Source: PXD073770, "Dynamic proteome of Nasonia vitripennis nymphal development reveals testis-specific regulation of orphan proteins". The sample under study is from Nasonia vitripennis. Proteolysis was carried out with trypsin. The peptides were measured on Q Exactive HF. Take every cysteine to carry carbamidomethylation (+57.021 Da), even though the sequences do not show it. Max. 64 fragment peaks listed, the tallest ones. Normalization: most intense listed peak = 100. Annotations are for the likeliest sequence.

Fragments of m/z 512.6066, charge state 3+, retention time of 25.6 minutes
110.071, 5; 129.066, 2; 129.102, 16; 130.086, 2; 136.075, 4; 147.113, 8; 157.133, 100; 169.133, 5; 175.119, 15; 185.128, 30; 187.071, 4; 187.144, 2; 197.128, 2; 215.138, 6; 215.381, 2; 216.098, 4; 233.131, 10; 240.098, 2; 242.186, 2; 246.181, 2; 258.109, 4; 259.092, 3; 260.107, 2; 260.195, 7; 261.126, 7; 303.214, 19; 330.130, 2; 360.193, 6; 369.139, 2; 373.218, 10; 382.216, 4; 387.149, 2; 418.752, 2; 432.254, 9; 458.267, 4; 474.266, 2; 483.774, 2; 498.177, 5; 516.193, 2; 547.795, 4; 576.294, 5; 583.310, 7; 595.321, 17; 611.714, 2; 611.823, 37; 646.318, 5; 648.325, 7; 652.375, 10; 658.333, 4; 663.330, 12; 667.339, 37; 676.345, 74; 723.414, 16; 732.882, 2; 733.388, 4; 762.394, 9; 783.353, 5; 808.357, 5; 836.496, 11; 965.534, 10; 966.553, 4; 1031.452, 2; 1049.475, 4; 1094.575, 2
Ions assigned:
157.133  a2
676.345  y11++
667.339  y11-H2O++
611.823  y10++
185.128  b2
303.214  y2
595.321  y4
723.414  y5
175.119  y1
836.496  y6
965.534  y7
432.254  y3
583.310  y9++
136.075  imm. Y
187.071  int. EG
258.109  int. EGA
547.795  y8++
259.092  int. EE
387.149  int. EGAE
474.266  y7-H2O++
418.752  y6++
732.882  y12++
1094.575  y8
240.098  int. EGA-H2O
242.186  int. LK
129.066  int. GA
330.130  int. AEE
Peptide call: AIEGAEELKYEKR
Probability correct: 99%
Also possible: none
Mods: none; Chemical formula: C67H110N18O23; Calculated monoisotopic mass: 1534.7991 Da; Precursor error: -0.7 ppm; From protein: Uncharacterized protein (100118565, A0A7M6UW47); Position in protein: 583-595; Organism: Nasonia vitripennis; Measured neutral mass: 1534.798 Da